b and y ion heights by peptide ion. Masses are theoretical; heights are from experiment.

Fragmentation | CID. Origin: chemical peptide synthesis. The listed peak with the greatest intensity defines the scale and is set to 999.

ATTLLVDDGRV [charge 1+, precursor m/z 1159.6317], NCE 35
331.21 390 y3
387.22 20 b4
446.24 819 y4
500.31 50 b5
561.26 90 y5
599.38 60 b6
660.33 40 y6
714.40 20 b7
773.42 80 y7
829.43 30 b8
886.50 140 y8
987.55 110 y9
1042.55 999 b10

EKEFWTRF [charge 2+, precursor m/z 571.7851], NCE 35
166.09 120 y1
258.14 40 b2
267.63 50 b4 2+
322.19 80 y2
360.67 20 b5 2+
378.70 60 y5 2+
387.19 100 b3
411.20 50 b6 2+
423.24 280 y3
443.22 10 y6 2+
489.25 999 b7 2+
507.26 140 y7 2+
534.26 170 b4
609.31 300 y4
720.34 30 b5
756.38 270 y5
821.38 20 b6
885.43 360 y6
977.48 90 b7
1013.52 20 y7

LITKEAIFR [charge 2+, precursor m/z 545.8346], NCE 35
175.12 55 y1
227.18 110 b2
322.19 66 y2
328.22 66 b3
382.23 55 y6 2+
385.24 11 b7 2+
432.75 999 y7 2+
435.27 77 y3
456.32 33 b4
489.29 230 y8 2+
506.31 274 y4
585.36 55 b5
635.35 615 y5
656.40 44 b6
763.45 220 y6
769.48 55 b7
864.49 867 y7
916.55 66 b8

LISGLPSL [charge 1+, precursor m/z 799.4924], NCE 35
316.19 739 y3
371.23 509 b4
429.27 40 y4
484.31 999 b5
486.29 30 y5
573.32 200 y6
581.37 60 b6
668.40 270 b7
686.41 20 y7

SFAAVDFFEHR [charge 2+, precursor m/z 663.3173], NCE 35
235.11 120 b2
306.14 220 b3
312.18 120 y2
368.18 50 y5 2+
377.18 180 b4
425.70 20 y6 2+
441.22 90 y3
475.23 140 y7 2+
476.25 100 b5
510.75 190 y8 2+
546.27 400 y9 2+
576.26 30 b10 2+
588.29 290 y4
591.28 90 b6
619.80 110 y10 2+
735.36 350 y5
738.35 30 b7
850.38 999 y6
885.41 20 b8
949.45 470 y7
1014.46 30 b9
1020.49 190 y8
1091.53 170 y9
1151.52 60 b10

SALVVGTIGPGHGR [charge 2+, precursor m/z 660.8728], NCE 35
232.14 40 y2
272.16 220 b3
369.20 40 y3
371.23 250 b4
426.22 50 y4
470.30 140 b5
475.76 120 y10 2+
523.27 440 y5
525.30 170 y11 2+
527.32 40 b6
580.30 999 y6
581.84 320 y12 2+
617.36 20 y13 2+
628.37 140 b7
693.38 230 y7
741.45 60 b8
794.43 200 y8
798.47 60 b9
851.45 949 y9
950.52 579 y10
952.55 20 b11
1049.59 60 y11
1089.61 80 b12
1146.63 30 b13

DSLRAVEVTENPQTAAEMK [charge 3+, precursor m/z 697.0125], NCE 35
272.15 10 b5 2+
278.15 140 y2
316.15 20 b3
321.68 10 b6 2+
325.66 20 y6 2+
386.20 20 b7 2+
389.69 90 y7 2+
407.20 190 y3
435.74 120 b8 2+
438.22 569 y8 2+
472.25 30 b4
478.23 330 y4
486.26 110 b9 2+
495.24 200 y9 2+
543.29 90 b5
549.27 120 y5
550.78 180 b10 2+
559.76 160 y10 2+
607.80 350 b11 2+
610.28 180 y11 2+
642.36 170 b6
650.32 170 y6
656.33 100 b12 2+
659.82 80 y12 2+
720.36 60 b13 2+
724.34 50 y13 2+
771.40 260 b7
773.87 40 y14 2+
778.38 50 y7
806.40 230 b15 2+
809.39 30 y15 2+
841.92 250 b16 2+
870.47 999 b8
875.43 589 y8
887.44 40 y16 2+
906.44 210 b17 2+
971.52 220 b9
987.50 20 y18 2+
989.47 360 y9
1100.56 170 b10
1118.51 80 y10
1214.60 150 b11
1219.56 40 y11

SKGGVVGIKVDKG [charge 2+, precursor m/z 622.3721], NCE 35
204.13 113 y2
216.13 97 b2
273.16 16 b3
319.16 64 y3
408.25 48 y8 2+
413.76 16 b9 2+
418.23 113 y4
429.25 210 b5
463.30 48 b10 2+
486.30 32 y10 2+
514.81 210 y11 2+
520.81 129 b11 2+
528.31 483 b6
546.32 435 y5
578.86 161 y12 2+
584.86 999 b12 2+
585.34 758 b7
659.41 81 y6
698.42 226 b8
716.43 580 y7
815.50 564 y8
826.51 145 b9
914.57 64 y9
925.58 129 b10
971.59 97 y10
1028.61 644 y11
1040.61 403 b11